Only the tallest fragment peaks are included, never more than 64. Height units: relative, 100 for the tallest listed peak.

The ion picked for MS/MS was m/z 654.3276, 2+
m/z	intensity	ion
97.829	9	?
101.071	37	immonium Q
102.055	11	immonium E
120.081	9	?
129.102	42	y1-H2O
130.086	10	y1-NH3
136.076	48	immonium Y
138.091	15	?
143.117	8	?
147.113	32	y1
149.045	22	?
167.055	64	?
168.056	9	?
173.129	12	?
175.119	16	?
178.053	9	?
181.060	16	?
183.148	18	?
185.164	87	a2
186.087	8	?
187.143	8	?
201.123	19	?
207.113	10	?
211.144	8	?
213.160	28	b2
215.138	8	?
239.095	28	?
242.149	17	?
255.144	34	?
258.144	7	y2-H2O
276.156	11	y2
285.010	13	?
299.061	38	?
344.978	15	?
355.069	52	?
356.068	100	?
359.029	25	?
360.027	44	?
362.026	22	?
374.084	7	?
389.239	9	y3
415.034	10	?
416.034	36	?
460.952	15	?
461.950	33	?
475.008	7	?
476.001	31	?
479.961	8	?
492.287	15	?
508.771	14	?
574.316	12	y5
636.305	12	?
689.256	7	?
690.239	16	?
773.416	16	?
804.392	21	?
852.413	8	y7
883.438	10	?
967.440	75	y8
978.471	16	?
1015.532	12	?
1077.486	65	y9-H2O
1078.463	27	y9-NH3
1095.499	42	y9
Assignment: VLQDS[Formyl]YNALEK (0.85)
Mods: formylation on S5
Chemical formula: C57H90N14O21
Mass error: +0.1 ppm
Share of listed intensity explained: 37%
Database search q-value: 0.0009
Residues the ladder does not order: V1-L2, S5-Y6, N7-A8

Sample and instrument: The sample material stems from Flavobacterium johnsoniae. The study asks which PorP/SprF-like shuttle proteins recognize Type B C-terminal domains (CTDs) of type IX secretion substrates in Flavobacterium johnsoniae. Strains producing sfGFP fused to various CTDs, or periplasmic sfGFP as a control, were cross-linked and anti-GFP pull-downs were analysed by label-free quantitative proteomics, with three biological replicates each injected three times. Sample details: strain: CJ1827 (streptomycin-resistant derivative of ATCC 17061); material: cell lysate; medium: Casitone Yeast Extract (CYE); extract: anti-GFP co-immunoprecipitation after DSSO cross-linking. Proteolysis: trypsin. Instrument | Q Exactive Plus. Peaks come from MaxQuant's processed lists, in which most multiply charged fragments are given as 1+.